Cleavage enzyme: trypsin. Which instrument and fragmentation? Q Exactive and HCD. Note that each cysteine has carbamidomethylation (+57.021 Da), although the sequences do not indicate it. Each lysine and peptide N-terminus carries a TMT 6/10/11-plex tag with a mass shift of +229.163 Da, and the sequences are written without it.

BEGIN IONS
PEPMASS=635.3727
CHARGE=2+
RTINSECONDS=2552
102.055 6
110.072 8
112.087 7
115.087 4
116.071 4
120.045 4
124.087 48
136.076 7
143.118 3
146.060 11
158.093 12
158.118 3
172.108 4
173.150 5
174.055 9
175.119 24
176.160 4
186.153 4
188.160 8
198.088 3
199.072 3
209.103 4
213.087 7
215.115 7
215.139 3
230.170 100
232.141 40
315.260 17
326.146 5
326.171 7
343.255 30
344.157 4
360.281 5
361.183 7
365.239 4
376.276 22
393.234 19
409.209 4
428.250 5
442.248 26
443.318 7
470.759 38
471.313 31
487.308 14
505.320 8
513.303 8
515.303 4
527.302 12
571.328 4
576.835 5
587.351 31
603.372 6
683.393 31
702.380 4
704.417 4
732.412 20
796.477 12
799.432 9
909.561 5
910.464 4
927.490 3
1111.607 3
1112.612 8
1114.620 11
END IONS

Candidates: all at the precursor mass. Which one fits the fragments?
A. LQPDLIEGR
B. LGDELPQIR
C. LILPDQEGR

Choose A, LQPDLIEGR.

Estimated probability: 0.99
Marked peaks: 102.055 = imm(E), 112.087 = imm(R-NH3), 158.093 = y1-NH3, 175.119 = y1, 215.115 = y2-NH3, 230.170 = cleaved tag, 232.141 = y2, 315.260 = a1, 326.171 = int(PDL), 343.255 = b1, 344.157 = y3-NH3, 361.183 = y3, 443.318 = a2, 471.313 = b2, 587.351 = y5, 683.393 = b4, 702.380 = y6, 796.477 = b5, 799.432 = y7, 909.561 = b6, 910.464 = y8-NH3, 927.490 = y8